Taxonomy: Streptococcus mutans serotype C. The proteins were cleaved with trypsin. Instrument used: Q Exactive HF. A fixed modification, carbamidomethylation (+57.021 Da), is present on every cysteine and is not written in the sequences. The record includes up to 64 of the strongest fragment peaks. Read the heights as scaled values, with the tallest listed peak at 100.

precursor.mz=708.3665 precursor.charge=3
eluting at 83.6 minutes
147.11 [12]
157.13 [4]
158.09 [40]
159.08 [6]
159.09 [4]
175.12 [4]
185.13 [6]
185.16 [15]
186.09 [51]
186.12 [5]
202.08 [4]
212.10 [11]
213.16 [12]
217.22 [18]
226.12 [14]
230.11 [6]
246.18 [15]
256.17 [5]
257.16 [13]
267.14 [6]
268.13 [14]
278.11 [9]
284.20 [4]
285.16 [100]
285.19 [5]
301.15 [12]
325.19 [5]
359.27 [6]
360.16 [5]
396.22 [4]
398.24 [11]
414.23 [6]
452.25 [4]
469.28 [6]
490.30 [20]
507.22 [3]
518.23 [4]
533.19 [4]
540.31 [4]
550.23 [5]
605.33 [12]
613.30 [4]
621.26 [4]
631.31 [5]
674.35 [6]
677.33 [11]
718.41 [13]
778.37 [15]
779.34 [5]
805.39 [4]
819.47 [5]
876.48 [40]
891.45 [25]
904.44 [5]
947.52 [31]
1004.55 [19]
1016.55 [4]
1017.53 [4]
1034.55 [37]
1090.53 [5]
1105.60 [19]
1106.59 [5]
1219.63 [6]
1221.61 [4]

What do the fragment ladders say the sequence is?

The precursor, m/z 708.3665 with charge state 3+, has neutral mass 2122.078 Da.

y ions read from the C-terminal end; the starting point is water plus a proton (19.018):
y1 147.11: +128.09 = K
y2 246.18: +99.07 = V
y3 359.27: +113.09 = L/I
y4 490.30: +131.03 = M
y5 605.33: +115.03 = D
y6 718.41: +113.08 = L/I
y7 819.47: +101.06 = T
y8 876.48: +57.01 = G
y9 947.52: +71.04 = A
y10 1034.55: +87.03 = S
y11 1105.60: +71.05 = A
y12 1219.63: +114.03 = N
Step from the final y ion to the whole peptide (MH+): 903.45 = a gap of unknown composition

Starting from a proton (1.007), the b series reads from the N-terminus:
b2 186.09: +185.08 = possibly A + N, or G + Q
b3 285.16: +99.07 = V
b4 398.24: +113.08 = L/I
b5 469.28: +71.04 = A
b6 540.31: +71.03 = A

From b 540.31, y 1219.63 and the neutral mass: 364.15 = a gap of unknown composition

Result: [gap 185.08]VLAA[gap 364.15]NASAGTLDMLVK, incomplete where a mass is shown. Any L could be I.

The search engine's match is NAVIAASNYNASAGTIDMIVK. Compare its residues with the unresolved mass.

185.08: NA, 185.080 by calculation
364.15: SNY, 364.138 by calculation
Calculated mass 2122.073 Da; observed 2122.078 Da.

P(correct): 99%
Ion assignments: {"y1": 147.11, "IA-CO internal": 157.13, "a2": 158.09, "AS internal": 159.08, "IA internal": 185.13, "VI-CO internal": 185.16, "b2": 186.09, "SN internal": 202.08, "AAS-H2O internal": 212.10, "VI internal": 213.16, "AAS internal": 230.11, "y2": 246.18, "IAA internal": 256.17, "a3": 257.16, "b3-H2O": 267.14, "b3-NH3": 268.13, "NY internal": 278.11, "b3": 285.16, "y3": 359.27, "IDM internal": 360.16, "b4": 398.24, "b5-NH3": 452.25, "b5": 469.28, "y4": 490.30, "b6": 540.31, "y5": 605.33, "y6": 718.41, "y7": 819.47, "y8": 876.48, "y9": 947.52, "y10-H2O": 1016.55, "y10-NH3": 1017.53, "y10": 1034.55, "y11": 1105.60, "y12": 1219.63}